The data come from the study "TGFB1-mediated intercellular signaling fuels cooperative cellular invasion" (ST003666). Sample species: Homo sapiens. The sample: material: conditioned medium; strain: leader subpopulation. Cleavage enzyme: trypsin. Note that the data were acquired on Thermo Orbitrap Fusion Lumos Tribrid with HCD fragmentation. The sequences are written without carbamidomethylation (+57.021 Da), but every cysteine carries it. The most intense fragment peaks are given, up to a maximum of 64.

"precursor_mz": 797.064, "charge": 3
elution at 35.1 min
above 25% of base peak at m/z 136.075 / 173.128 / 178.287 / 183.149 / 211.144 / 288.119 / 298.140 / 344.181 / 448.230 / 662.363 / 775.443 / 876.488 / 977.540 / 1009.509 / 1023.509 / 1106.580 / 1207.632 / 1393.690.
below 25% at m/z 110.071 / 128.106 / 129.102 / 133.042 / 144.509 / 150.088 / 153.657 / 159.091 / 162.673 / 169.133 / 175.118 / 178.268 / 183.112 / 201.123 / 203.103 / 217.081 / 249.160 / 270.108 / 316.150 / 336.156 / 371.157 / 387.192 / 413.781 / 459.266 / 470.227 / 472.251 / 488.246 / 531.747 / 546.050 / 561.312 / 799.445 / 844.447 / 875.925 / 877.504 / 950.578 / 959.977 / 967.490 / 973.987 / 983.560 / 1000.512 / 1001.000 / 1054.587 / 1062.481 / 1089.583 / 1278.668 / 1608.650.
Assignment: ETTRPFSNECLGTTRPVVPID
Match confidence: 90%
PTMs: only the fixed ones; Formula: C102H165N29O35S; Theoretical neutral mass: 2388.1744 Da; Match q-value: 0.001; Protein: Peptidyl-glycine alpha-amidating monooxygenase (PAM, P19021); Location: 33-53; Organism: Homo sapiens; Neutral mass: 2388.170 Da; Termini: one end was not made by the enzyme
Fragment ions:
* 344.181 = y_3
* 1054.587 = y_10
* 488.246 = b_4
* 1062.481 = b_9
* 531.747 = b_9^2
* 875.925 = b_15^2
* 973.987 = b_17^2
* 1023.509 = b_18^2
* 203.103 = a_2
* 133.042 = Imm-C(cam)